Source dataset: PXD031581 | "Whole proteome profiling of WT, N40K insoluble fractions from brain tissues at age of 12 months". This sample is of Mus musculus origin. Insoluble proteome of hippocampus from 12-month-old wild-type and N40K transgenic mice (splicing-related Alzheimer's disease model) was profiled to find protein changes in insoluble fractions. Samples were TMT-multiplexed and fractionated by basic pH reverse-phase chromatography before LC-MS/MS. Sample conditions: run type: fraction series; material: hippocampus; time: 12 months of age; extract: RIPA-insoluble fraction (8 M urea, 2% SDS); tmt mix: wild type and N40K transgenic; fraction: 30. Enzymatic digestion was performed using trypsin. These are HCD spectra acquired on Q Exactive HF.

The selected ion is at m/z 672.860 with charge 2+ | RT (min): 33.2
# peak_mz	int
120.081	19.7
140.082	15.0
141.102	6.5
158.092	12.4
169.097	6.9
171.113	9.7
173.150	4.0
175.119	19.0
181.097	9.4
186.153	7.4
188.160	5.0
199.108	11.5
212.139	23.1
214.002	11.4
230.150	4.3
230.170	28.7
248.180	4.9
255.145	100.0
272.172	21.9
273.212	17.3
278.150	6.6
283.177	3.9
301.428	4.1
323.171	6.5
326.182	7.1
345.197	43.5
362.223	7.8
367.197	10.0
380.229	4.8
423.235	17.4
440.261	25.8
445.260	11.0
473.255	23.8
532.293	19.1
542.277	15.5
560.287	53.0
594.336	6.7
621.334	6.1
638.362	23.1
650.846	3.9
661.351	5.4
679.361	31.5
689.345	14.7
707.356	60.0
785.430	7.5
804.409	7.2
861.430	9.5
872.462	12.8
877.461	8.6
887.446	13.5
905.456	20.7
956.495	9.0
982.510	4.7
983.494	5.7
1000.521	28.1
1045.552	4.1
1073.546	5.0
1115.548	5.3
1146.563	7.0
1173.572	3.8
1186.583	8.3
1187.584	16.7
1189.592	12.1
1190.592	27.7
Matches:
1. [TMT6plex]-DQSFPTPAPR | near certain
Molecular formula: C57[13C]4H94N15[15N]O18
Calculated monoisotopic mass: 1343.7037 Da
Intensity explained: 75%
Bond coverage: 8 of 9
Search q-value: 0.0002
Protein: Microtubule-associated protein 6 (Map6, Q7TSJ2)
Explained peaks: y1 at 175.119; y2 at 272.172; y4 at 440.261; y6 at 638.362; y7 at 785.430; y8 at 872.462; y9 at 1000.521; b1 at 345.197; b2 at 473.255; b3 at 560.287; b4 at 707.356; b5 at 804.409; b6 at 905.456; b8 at 1073.546; y1-NH3 at 158.092; y2-NH3 at 255.145; y3-NH3 at 326.182; y4-NH3 at 423.235; y6-NH3 at 621.334; y9-H2O at 982.510; y9-NH3 at 983.494; b3-H2O at 542.277; b4-H2O at 689.345; b6-H2O at 887.446; a2 at 445.260; a3 at 532.293; a4 at 679.361; a6 at 877.461; a8 at 1045.552; int(PA-CO) at 141.102; int(PA) at 169.097; int(PT-CO) at 171.113; int(PT-H2O) at 181.097; int(PT) at 199.108; int(PTPA) at 367.197; imm. F at 120.081; tag ion at 230.170